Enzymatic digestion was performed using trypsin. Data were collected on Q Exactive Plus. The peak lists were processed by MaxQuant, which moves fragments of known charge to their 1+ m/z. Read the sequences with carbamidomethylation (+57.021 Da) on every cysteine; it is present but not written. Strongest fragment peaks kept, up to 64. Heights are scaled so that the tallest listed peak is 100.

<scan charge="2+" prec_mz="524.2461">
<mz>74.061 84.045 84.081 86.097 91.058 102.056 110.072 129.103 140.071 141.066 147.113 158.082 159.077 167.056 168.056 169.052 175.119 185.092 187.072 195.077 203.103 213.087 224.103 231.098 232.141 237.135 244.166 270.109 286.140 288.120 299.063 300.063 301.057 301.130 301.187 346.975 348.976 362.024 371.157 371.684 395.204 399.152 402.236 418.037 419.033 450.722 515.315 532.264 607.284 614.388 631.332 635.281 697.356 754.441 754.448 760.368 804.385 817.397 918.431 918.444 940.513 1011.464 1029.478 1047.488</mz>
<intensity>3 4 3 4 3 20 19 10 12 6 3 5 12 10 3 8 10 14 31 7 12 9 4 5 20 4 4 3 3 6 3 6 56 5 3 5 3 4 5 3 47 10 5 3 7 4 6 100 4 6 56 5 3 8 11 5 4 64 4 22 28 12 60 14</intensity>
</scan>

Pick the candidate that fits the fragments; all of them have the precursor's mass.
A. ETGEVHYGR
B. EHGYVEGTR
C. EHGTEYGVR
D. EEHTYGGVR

A; ETGEVHYGR.

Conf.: high
Fragment ions: 74.06 -> imm T | 84.05 -> imm E-H2O | 102.06 -> a1 | 110.07 -> imm H | 141.07 -> int(TG-H2O) | 159.08 -> int(TG) | 175.12 -> y1 | 187.07 -> int(GE) | 203.10 -> a2 | 213.09 -> b2-H2O | 231.10 -> b2 | 232.14 -> y2 | 237.14 -> int(VH) | 270.11 -> b3-H2O | 286.14 -> int(GEV) | 288.12 -> b3 | 301.13 -> int(HY) | 371.68 -> y6-H2O²⁺ | 395.20 -> y3 | 399.15 -> b4-H2O | 450.72 -> y8-H2O²⁺ | 532.26 -> y4 | 631.33 -> y5 | 635.28 -> b6-H2O | 760.37 -> y6 | 817.40 -> y7 | 918.44 -> y8 | 1047.49 -> prec